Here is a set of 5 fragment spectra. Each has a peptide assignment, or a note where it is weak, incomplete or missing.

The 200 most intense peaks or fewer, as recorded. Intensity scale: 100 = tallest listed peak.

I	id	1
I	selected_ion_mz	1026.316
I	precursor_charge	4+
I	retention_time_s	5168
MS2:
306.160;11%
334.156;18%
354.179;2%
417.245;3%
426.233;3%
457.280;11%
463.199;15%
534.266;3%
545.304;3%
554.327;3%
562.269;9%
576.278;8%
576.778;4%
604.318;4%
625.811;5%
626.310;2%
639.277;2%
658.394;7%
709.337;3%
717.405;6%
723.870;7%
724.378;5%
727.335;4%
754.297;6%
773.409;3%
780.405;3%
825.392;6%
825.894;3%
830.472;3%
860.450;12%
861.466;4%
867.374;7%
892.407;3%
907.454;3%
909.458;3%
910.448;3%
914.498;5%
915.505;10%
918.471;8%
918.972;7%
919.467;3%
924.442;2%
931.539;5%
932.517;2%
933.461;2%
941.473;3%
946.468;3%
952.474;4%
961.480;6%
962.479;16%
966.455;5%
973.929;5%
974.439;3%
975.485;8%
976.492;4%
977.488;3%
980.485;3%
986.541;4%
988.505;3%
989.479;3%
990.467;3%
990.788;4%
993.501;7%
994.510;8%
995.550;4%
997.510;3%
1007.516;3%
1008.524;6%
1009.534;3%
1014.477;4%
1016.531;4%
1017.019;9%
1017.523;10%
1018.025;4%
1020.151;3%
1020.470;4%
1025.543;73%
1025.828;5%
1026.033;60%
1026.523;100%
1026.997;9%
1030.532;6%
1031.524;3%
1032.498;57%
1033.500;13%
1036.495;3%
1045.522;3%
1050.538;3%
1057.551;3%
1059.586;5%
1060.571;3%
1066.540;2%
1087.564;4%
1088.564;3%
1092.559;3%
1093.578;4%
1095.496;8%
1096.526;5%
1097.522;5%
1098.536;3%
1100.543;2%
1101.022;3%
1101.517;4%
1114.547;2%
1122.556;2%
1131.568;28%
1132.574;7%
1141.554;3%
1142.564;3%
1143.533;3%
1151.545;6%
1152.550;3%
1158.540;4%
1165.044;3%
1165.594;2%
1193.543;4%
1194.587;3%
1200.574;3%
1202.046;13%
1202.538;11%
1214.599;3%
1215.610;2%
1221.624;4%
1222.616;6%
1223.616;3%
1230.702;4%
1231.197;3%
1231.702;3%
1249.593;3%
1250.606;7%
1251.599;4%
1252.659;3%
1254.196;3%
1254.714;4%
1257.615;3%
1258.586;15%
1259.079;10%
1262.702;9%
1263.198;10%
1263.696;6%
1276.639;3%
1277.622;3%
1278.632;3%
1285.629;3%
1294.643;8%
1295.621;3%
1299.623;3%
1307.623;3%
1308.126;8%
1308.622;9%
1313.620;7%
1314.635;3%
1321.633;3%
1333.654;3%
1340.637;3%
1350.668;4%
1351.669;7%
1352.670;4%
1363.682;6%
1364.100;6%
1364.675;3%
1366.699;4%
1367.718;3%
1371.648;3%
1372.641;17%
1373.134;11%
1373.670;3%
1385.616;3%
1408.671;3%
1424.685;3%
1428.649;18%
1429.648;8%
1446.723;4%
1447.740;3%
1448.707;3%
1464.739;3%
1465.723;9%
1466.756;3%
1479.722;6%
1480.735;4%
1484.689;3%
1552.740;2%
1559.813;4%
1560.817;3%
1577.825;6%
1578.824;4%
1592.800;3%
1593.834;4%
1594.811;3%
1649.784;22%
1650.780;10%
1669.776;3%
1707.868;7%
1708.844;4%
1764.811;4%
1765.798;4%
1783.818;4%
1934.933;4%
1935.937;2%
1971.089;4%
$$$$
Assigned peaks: [(457.280, "y4"), (604.318, "y5 +M(+15.99)"), (717.405, "y6 +L"), (830.472, "y7 +I"), (931.539, "y8 +T"), (1059.586, "y9 +Q"), (1971.089, "y19"), (1262.702, "y24^2"), (727.335, "b7"), (1151.545, "b11"), (576.278, "b11^2"), (1250.606, "b12 +V"), (625.811, "b12^2"), (1363.682, "b13 +L"), (1464.739, "b14 +T"), (1577.825, "b15 +I"), (1057.551, "b31^3"), (914.498, "y8-NH3"), (1254.714, "y12-H2O"), (1230.702, "y24-CH4SO^2"), (1254.196, "y24-NH3^2"), (709.337, "b7-H2O"), (1446.723, "b14-H2O"), (723.870, "b14-H2O^2"), (1559.813, "b15-H2O"), (780.405, "b15-H2O^2"), (993.501, "b19-NH3^2"), (1222.616, "a12"), (576.778, "b11^2 isotope"), (626.310, "b12^2 isotope"), (724.378, "b14-H2O^2 isotope"), (915.505, "y8-NH3 isotope"), (1152.550, "b11 isotope"), (1223.616, "a12 isotope"), (1231.197, "y24-CH4SO^2 isotope"), (1231.702, "y24-CH4SO^2 2nd isotope"), (1251.599, "b12 isotope"), (1263.198, "y24^2 isotope"), (1263.696, "y24^2 2nd isotope"), (1364.675, "b13 isotope"), (1560.817, "b15-H2O isotope"), (1578.824, "b15 isotope")]
First choice: IHSSQSSPQQAVLTIPSQLKPLSVNTSGGVQTILM(+15.99)PVNK with an M+1 precursor
Estimated probability: 90%
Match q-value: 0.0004

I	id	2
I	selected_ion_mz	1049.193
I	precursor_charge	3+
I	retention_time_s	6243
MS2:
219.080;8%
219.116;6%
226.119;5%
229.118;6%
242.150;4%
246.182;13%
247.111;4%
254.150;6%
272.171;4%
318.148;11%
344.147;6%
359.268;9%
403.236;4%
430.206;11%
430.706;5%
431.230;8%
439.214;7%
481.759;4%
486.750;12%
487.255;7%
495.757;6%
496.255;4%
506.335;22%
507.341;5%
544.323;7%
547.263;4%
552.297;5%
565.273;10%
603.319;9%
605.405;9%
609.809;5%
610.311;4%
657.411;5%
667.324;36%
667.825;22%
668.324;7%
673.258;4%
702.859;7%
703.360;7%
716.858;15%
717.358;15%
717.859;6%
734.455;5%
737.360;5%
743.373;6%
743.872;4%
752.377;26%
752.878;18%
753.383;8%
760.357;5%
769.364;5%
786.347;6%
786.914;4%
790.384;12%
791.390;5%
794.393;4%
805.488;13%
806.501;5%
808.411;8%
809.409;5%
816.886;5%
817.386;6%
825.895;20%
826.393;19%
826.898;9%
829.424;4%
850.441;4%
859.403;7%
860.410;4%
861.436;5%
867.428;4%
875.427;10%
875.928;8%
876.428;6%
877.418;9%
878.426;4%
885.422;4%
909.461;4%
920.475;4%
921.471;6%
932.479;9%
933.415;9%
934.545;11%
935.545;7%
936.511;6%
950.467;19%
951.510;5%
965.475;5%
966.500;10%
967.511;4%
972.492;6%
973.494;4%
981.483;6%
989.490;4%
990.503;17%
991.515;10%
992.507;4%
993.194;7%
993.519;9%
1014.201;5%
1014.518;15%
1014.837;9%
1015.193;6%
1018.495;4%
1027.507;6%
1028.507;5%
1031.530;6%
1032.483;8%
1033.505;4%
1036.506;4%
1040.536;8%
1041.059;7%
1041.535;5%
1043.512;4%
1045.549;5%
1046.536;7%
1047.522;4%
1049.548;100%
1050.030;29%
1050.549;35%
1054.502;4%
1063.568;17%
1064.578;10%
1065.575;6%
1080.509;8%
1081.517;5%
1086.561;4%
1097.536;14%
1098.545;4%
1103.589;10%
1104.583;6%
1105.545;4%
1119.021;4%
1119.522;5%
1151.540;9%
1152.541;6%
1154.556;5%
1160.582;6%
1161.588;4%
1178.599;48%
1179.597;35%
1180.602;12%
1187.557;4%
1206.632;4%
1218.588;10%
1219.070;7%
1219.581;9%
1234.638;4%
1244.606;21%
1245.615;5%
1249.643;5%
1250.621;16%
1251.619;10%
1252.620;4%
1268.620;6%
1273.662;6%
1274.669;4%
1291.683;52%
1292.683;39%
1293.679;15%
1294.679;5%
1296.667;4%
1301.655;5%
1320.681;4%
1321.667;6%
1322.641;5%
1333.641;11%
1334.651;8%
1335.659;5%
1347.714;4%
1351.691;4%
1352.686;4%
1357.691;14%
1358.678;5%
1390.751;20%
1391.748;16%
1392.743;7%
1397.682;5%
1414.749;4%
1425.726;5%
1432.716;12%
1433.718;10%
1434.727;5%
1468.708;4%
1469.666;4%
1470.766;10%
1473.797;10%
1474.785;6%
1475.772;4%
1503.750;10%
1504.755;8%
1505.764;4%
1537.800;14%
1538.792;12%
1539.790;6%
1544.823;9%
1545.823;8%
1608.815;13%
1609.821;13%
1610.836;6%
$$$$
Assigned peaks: [(246.182, "y2 +VK"), (359.268, "y3 +I"), (506.335, "y4 +F"), (605.405, "y5 +V"), (734.455, "y6 +E"), (805.488, "y7 +A"), (1063.568, "y9 +EE"), (1178.599, "y10 +D"), (1291.683, "y11 +L"), (1390.751, "y12 +V"), (1537.800, "y13 +M(+15.99)"), (1608.815, "y14 +A"), (972.492, "y26^3"), (439.214, "b4"), (769.364, "b14^2"), (1045.549, "y9-H2O"), (1046.536, "y9-NH3"), (1160.582, "y10-H2O"), (1273.662, "y11-H2O"), (1473.797, "y13-CH4SO"), (1544.823, "y14-CH4SO"), (1301.655, "y23-H2O^2"), (760.357, "b14-H2O^2"), (1043.512, "precursor-NH3^3"), (318.148, "int(VAM(+15.99))"), (507.341, "y4 isotope"), (1064.578, "y9 isotope"), (1065.575, "y9 2nd isotope"), (1161.588, "y10-H2O isotope"), (1179.597, "y10 isotope"), (1180.602, "y10 2nd isotope"), (1274.669, "y11-H2O isotope"), (1292.683, "y11 isotope"), (1293.679, "y11 2nd isotope"), (1294.679, "y11 3rd isotope"), (1391.748, "y12 isotope"), (1392.743, "y12 2nd isotope"), (1538.792, "y13 isotope"), (1539.790, "y13 2nd isotope"), (1545.823, "y14-CH4SO isotope"), (1609.821, "y14 isotope"), (1610.836, "y14 2nd isotope")]
First choice: VMAHSSPQSILDD(+57.02)VAM(+15.99)VLDEEAEVFIVK
Estimated probability: 35%

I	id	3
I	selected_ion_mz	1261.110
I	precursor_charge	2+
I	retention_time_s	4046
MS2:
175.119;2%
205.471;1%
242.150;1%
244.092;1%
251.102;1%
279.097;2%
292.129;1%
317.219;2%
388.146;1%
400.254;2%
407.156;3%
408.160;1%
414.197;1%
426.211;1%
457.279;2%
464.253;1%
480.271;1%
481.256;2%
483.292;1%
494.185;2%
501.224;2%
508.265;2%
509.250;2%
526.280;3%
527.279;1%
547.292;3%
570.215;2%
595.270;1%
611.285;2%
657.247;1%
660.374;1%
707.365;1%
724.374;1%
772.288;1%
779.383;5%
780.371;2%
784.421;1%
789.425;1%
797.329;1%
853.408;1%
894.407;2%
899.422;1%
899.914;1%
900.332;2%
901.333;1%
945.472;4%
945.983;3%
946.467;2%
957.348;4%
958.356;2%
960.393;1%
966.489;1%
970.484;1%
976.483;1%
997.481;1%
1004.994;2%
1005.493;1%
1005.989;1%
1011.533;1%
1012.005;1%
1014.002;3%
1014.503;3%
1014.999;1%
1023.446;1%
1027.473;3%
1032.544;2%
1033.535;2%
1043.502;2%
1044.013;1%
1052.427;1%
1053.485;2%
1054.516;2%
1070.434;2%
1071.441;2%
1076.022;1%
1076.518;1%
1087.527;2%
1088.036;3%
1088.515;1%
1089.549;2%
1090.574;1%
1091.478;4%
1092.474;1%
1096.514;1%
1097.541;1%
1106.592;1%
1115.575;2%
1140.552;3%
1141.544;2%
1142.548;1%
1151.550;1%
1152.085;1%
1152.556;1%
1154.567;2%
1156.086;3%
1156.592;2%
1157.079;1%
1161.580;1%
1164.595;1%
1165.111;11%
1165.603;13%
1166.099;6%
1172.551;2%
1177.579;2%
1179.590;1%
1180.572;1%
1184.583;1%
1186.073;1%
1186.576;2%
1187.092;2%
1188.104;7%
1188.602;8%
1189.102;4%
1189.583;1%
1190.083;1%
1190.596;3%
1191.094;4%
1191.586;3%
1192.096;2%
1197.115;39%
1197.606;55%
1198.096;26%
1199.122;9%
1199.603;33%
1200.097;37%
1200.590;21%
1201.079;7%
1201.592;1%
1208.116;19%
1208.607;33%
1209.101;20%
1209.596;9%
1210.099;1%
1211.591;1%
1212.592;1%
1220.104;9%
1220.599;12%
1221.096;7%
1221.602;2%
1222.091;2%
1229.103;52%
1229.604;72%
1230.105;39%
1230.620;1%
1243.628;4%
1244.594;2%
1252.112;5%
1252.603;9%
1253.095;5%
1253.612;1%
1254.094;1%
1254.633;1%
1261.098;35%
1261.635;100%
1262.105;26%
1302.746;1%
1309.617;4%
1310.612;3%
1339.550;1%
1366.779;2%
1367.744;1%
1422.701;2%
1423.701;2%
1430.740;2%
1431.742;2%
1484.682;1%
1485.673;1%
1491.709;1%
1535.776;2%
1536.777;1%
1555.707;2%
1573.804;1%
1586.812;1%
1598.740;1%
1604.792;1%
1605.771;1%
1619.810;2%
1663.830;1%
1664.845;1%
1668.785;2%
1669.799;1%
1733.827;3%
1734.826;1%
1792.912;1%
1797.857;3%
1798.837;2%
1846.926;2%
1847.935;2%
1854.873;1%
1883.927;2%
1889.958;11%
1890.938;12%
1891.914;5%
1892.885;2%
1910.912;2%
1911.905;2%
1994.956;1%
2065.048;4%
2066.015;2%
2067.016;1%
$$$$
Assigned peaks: -
First choice: unidentified

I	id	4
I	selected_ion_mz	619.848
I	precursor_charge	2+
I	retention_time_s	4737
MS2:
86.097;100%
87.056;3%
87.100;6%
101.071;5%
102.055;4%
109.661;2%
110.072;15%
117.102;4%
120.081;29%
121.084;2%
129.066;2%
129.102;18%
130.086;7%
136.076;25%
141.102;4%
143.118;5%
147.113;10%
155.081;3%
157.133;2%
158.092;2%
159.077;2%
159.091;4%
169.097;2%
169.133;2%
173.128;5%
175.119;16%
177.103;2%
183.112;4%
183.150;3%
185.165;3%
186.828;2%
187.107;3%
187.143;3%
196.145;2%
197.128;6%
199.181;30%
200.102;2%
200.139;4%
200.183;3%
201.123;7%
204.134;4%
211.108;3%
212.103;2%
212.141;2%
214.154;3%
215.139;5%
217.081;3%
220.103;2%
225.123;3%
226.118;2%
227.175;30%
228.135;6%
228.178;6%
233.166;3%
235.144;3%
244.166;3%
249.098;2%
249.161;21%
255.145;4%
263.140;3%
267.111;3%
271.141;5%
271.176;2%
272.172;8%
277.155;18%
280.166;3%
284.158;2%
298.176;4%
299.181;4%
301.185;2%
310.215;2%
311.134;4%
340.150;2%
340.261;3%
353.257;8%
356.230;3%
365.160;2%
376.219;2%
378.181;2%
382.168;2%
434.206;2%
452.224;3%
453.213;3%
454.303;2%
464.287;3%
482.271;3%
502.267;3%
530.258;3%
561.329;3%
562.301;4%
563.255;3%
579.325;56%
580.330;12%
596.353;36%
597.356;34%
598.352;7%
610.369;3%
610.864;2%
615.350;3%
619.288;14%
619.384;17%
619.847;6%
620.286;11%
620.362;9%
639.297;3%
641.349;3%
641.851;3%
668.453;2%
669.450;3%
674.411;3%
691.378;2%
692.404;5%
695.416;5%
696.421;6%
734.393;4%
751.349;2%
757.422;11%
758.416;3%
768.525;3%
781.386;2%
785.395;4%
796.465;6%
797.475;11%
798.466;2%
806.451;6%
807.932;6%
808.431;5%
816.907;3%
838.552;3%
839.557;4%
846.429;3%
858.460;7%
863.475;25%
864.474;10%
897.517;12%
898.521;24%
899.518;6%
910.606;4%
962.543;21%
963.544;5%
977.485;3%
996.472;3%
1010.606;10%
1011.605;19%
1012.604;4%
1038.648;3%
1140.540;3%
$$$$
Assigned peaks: [(175.119, "y1 +R"), (482.271, "y4 +PD(-18.01)I"), (579.325, "y5 +P"), (692.404, "y6 +L"), (806.451, "y7 +N"), (863.475, "y8 +G"), (962.543, "y9 +V"), (277.155, "b2 +IY"), (376.219, "b3 +V"), (757.422, "b7"), (158.092, "y1-NH3"), (271.176, "y2-NH3"), (562.301, "y5-NH3"), (530.258, "b5-NH3"), (249.161, "a2"), (619.847, "precursor^2"), (271.141, "int(VGN)"), (434.206, "int(YVGN)"), (86.097, "immonium L/I"), (87.056, "immonium N"), (136.076, "immonium Y"), (87.100, "immonium L/I isotope"), (580.330, "y5 isotope"), (864.474, "y8 isotope"), (963.544, "y9 isotope")]
First choice: IYVGNLPPD(-18.01)IR
Estimated probability: 85%
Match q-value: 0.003

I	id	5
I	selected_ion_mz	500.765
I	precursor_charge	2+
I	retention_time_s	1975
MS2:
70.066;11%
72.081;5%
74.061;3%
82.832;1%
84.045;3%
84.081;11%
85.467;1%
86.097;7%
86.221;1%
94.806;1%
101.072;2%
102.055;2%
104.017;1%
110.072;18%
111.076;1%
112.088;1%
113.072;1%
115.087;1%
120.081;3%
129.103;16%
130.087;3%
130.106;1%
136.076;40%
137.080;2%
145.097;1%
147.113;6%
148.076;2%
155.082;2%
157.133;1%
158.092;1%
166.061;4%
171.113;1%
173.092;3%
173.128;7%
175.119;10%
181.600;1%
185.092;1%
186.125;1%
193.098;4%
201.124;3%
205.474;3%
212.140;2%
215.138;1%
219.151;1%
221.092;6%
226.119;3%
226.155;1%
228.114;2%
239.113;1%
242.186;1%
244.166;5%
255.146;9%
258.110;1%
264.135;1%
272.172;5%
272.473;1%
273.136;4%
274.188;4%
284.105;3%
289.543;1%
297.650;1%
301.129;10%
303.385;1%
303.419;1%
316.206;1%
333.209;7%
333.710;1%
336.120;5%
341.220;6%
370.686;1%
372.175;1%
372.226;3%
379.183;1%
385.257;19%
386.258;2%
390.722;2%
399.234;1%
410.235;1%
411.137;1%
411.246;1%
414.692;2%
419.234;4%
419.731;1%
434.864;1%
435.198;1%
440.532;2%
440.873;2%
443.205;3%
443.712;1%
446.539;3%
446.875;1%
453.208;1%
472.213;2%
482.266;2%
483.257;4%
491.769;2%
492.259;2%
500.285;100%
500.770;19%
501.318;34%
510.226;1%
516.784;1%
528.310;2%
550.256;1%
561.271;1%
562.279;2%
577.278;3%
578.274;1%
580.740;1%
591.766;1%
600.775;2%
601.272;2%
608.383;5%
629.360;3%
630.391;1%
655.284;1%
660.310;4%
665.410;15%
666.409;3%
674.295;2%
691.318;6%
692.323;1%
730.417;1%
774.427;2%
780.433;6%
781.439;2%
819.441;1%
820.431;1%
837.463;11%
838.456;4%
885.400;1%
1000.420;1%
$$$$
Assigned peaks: [(147.113, "y1 +K"), (244.166, "y2 +P"), (341.220, "y3 +P"), (608.383, "y5 +PR(+14.02)"), (665.410, "y6 +G"), (333.209, "y6^2"), (780.433, "y7 +D"), (390.722, "y7^2"), (837.463, "y8 +G"), (419.234, "y8^2"), (221.092, "b2 +YG"), (336.120, "b3 +D"), (660.310, "b6 +GPR(+14.02)"), (379.183, "b7^2 +P"), (129.103, "y1-H2O"), (130.087, "y1-NH3"), (226.155, "y2-H2O"), (819.441, "y8-H2O"), (820.431, "y8-NH3"), (193.098, "a2"), (70.066, "immonium P"), (84.081, "immonium K-NH3"), (136.076, "immonium Y"), (130.106, "y1-H2O isotope"), (137.080, "immonium Y isotope"), (333.710, "y6^2 isotope"), (666.409, "y6 isotope"), (781.439, "y7 isotope")]
First choice: YGDGPR(+14.02)PPK
Estimated probability: 90%
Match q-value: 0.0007

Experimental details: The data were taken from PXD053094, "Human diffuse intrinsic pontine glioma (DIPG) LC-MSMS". Species sampled: Homo sapiens. Experimental condition: material: anti-Flag immunoprecipitate from whole-cell lysate; extract: Flag affinity pull-down, SDS-PAGE gel bands. The peptides come from proteins digested with trypsin. Spectra were acquired by HCD fragmentation; the instrument was Q Exactive HF.